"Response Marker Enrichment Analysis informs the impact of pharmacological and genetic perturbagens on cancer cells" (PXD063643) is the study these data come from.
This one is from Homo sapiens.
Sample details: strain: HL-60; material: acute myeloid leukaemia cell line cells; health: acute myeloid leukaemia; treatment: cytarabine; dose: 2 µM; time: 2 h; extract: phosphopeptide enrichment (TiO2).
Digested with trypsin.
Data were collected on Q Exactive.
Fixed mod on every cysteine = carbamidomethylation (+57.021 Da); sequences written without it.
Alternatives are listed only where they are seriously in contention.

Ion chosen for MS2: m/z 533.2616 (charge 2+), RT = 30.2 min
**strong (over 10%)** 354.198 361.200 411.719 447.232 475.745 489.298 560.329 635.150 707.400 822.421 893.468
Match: DGADFAKWR
Est. probability: 0.99
PTMs: none
Monoisotopic mass: 1064.5039 Da
Precursor error: +4.4 ppm
Matched intensity: 98%
Cleavages seen: 7 of 8
Precursor neutral mass: 1064.509 Da
Peak assignments: 707.400 [y5] | 822.421 [y6] | 560.329 [y4] | 475.745 [y8^2] | 354.198 [y5^2] | 489.298 [y3] | 361.200 [y2] | 411.719 [y6^2] | 447.232 [y7^2] | 893.468 [y7]